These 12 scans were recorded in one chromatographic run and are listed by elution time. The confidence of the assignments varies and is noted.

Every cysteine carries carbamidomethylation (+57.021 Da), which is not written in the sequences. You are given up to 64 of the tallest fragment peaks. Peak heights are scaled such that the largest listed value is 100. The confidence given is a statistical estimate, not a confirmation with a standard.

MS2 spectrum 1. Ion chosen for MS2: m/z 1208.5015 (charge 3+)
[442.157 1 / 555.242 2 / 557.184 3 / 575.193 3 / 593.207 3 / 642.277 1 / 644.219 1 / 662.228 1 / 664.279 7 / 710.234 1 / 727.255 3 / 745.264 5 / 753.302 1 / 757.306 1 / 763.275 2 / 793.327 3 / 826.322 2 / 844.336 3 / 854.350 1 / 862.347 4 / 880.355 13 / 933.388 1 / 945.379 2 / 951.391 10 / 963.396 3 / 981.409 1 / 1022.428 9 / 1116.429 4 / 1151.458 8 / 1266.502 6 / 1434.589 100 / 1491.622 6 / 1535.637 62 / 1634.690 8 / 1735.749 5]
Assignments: nothing assigned
Matches: no reliable match
Observed mass: 3622.483 Da

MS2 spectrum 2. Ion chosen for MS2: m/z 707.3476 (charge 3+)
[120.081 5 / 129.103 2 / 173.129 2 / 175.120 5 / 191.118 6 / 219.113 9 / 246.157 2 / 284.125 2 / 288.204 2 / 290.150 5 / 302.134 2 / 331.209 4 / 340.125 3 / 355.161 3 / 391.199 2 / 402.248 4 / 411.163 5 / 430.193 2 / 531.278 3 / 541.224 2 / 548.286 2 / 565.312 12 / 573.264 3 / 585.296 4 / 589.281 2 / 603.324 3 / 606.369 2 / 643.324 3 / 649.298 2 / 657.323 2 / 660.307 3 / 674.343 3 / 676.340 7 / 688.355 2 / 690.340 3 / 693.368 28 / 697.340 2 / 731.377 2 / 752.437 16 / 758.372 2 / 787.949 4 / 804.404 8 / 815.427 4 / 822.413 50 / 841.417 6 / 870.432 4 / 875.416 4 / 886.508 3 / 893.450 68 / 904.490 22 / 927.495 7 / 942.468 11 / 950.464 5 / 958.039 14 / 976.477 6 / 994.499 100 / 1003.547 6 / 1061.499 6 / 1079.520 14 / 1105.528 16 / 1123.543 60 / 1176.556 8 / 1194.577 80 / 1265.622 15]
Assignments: nothing assigned
Matches: none found
Observed mass: 2119.021 Da
Several fragments fit a peptide of similar m/z: FAAETAEQYAGVR, charge 2, m/z 706.85; its peaks: y1 175.120, b2 219.113, b3 290.150, y3 331.209, y4 402.248, y5 565.312, y6 693.368, y7 822.413, y8 893.450, y9 994.499, y10 1123.543, y11 1194.577

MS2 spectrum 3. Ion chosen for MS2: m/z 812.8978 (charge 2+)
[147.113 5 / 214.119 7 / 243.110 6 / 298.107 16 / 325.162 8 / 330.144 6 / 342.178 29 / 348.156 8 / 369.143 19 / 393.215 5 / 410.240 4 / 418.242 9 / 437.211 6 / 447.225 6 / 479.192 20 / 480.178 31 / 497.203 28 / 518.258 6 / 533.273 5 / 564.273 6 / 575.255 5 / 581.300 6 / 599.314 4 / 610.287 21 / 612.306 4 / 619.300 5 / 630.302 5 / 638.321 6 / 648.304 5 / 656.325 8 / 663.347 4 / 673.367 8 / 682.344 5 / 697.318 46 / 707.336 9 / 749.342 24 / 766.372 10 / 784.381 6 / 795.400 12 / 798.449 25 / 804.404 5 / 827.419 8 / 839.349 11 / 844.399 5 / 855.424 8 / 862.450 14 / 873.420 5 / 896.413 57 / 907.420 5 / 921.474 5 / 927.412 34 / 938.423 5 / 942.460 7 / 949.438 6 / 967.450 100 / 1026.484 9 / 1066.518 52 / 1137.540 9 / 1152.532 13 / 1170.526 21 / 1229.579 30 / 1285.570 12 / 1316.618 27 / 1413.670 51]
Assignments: nothing assigned
Matches: not identified
Observed mass: 1623.781 Da

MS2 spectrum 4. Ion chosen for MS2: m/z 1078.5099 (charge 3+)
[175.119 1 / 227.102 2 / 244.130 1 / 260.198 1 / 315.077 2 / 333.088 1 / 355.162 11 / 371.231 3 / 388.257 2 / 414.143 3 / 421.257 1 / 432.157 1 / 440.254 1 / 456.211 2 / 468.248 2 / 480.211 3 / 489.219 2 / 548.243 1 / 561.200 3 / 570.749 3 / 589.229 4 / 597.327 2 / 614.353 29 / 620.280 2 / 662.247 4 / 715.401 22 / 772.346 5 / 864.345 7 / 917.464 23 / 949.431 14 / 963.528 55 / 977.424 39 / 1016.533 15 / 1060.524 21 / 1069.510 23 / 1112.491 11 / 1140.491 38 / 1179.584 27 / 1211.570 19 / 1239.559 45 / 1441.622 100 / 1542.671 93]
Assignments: nothing assigned
Matches: no peptide assigned
Observed mass: 3232.508 Da

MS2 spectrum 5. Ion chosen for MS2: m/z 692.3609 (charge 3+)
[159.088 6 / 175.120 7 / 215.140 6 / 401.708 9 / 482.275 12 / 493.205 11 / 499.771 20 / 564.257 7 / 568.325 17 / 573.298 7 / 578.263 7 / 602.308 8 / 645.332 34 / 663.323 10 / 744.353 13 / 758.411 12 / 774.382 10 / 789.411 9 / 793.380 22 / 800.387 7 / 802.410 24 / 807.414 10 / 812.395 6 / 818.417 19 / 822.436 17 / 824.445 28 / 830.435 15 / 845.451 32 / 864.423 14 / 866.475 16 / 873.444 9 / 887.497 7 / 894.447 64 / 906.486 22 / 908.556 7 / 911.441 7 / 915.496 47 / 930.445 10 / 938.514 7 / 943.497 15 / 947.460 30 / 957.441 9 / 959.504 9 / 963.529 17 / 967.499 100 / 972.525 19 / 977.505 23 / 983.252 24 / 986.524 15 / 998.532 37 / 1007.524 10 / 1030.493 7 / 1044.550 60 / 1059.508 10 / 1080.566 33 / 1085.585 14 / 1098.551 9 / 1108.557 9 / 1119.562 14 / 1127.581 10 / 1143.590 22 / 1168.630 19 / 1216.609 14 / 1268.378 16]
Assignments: nothing assigned
Matches: unassigned
Observed mass: 2074.061 Da

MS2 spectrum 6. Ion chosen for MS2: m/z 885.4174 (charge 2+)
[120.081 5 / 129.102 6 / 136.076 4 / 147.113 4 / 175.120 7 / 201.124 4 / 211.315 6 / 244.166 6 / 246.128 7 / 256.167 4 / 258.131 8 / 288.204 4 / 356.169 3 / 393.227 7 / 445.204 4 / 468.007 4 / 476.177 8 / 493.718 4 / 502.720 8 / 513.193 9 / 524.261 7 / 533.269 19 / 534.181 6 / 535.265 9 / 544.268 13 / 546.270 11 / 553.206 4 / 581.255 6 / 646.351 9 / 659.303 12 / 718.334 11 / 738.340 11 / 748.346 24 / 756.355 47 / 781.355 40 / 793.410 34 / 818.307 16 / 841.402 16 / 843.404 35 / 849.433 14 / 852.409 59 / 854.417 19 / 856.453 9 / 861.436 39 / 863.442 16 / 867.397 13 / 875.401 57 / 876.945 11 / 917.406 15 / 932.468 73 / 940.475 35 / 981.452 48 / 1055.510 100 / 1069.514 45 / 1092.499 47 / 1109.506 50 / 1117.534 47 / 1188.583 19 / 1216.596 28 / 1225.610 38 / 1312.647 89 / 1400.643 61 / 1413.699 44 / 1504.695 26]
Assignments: nothing assigned
Matches: unassigned
Observed mass: 1768.820 Da

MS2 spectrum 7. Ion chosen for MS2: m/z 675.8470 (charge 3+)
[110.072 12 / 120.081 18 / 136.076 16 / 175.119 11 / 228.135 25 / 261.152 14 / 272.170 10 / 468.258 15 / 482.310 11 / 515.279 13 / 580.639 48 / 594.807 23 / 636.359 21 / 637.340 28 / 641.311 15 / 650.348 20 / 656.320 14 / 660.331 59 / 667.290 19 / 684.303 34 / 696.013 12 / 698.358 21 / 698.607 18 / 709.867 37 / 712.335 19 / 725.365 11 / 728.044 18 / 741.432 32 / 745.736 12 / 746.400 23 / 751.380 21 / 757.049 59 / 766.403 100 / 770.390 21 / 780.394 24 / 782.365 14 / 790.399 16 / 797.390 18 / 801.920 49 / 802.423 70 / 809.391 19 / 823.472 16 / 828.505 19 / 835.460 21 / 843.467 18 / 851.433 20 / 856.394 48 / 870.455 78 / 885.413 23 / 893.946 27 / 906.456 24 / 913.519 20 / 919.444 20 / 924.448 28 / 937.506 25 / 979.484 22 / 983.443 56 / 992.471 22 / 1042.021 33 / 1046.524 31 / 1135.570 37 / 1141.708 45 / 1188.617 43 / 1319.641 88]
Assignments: nothing assigned
Matches: unassigned
Observed mass: 2024.519 Da

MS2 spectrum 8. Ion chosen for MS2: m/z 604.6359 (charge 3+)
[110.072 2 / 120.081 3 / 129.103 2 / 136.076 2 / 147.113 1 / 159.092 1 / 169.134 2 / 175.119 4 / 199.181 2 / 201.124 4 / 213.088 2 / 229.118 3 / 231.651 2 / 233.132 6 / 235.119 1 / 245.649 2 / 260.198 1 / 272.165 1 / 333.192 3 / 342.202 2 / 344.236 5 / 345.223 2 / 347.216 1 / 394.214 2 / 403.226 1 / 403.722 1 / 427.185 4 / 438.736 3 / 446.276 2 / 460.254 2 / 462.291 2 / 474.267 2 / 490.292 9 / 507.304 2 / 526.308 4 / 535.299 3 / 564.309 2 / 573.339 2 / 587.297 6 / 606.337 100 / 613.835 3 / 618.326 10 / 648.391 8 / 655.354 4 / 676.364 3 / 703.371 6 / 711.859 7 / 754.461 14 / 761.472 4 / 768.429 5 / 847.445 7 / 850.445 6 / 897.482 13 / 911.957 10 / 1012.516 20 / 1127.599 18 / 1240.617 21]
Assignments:
y1 +R 175.119
y4 +HTL 526.308
y5 +E 655.354
y6 +I 768.429
y7 +E 897.482
y8 +D 1012.516
y10 +DL 1240.617
a2 233.132
int(PDVD) 427.185
immonium H 110.072
Matches:
  M(ox)LPDVDLDEIEHTLR: 0.95
Observed mass: 1810.886 Da; Residues the ladder does not order: M1-V5, D6-L7, H12-L14

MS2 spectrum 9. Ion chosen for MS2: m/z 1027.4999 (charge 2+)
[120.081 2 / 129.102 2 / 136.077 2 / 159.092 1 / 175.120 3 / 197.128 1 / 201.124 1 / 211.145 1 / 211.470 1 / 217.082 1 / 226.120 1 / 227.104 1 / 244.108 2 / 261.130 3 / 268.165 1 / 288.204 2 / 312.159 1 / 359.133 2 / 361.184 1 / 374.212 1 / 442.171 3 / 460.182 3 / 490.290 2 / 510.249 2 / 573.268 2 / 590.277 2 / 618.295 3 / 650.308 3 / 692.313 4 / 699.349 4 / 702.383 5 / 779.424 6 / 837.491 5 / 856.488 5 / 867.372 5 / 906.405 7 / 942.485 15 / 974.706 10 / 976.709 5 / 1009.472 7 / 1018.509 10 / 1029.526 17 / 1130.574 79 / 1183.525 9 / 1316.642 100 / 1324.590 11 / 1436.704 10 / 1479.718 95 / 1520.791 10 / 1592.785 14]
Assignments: nothing assigned
Matches: unassigned
Observed mass: 2052.985 Da

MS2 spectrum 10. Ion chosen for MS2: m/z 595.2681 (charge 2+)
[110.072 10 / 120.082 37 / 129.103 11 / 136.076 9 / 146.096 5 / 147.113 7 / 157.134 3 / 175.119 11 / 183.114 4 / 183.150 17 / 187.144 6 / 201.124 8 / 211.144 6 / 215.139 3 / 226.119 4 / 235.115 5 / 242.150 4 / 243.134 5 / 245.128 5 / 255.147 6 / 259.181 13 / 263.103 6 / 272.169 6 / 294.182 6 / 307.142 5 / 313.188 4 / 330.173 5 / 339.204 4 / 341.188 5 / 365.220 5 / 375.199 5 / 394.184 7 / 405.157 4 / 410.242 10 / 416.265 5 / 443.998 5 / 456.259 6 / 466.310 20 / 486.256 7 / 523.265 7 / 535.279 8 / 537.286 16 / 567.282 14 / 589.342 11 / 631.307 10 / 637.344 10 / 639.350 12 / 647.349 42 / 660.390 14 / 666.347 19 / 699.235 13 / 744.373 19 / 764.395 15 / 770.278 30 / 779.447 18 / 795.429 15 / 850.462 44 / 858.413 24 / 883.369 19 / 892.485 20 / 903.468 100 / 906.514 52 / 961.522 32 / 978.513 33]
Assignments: nothing assigned
Matches: unidentified
Observed mass: 1188.522 Da

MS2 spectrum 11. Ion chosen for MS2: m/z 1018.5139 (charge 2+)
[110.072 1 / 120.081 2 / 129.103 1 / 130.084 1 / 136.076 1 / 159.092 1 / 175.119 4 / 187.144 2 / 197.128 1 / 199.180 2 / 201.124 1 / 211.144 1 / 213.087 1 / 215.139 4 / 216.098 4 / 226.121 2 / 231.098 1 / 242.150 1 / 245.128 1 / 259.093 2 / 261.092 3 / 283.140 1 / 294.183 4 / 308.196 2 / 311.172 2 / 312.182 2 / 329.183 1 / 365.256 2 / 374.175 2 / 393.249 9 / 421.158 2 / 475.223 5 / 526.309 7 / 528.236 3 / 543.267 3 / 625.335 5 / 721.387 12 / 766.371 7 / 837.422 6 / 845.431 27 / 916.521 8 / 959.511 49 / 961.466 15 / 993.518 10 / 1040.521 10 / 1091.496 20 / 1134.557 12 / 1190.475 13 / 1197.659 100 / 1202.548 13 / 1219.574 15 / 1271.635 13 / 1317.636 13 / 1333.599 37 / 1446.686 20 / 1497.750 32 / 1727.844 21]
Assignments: nothing assigned
Matches: unassigned
Observed mass: 2035.013 Da

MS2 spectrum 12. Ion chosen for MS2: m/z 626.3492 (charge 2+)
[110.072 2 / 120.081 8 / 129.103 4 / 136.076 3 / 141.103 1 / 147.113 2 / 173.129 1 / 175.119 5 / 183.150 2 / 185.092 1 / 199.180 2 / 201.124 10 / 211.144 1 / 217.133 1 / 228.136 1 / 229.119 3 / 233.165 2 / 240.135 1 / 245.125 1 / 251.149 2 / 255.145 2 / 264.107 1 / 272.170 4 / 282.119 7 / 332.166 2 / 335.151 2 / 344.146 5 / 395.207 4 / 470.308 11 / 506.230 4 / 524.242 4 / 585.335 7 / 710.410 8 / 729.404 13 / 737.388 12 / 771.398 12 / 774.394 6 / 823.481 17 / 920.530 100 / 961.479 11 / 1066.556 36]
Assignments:
y1 +R 175.119
y5 710.410
y6 +L 823.481
y7 +P 920.530
b2 +SP 185.092
b3 +F 332.166
int(PL-CO) 183.150
int(PL) 211.144
immonium F 120.081
Matches:
  SPFPLFQLFR: 0.50
  something unlisted: 0.50
Observed mass: 1250.684 Da

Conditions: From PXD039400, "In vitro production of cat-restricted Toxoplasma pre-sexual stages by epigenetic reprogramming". Species listed for the study: Homo sapiens and Toxoplasma gondii RH. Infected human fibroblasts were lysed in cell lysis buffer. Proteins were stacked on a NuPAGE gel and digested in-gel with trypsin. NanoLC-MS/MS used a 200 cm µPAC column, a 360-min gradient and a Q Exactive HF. Sample conditions: strain: RH AP2XII-1 mAID / AP2XI-2 mAID; material: infected human foreskin fibroblast cells; genotype: AP2XII-1 and AP2XI-2 conditional double knockdown (auxin-inducible degron); treatment: indole-3-acetic acid (AP2 depletion); time: 48 h; medium: DMEM with 10% fetal bovine serum. Protease used: trypsin. The peptides were measured on Q Exactive HF.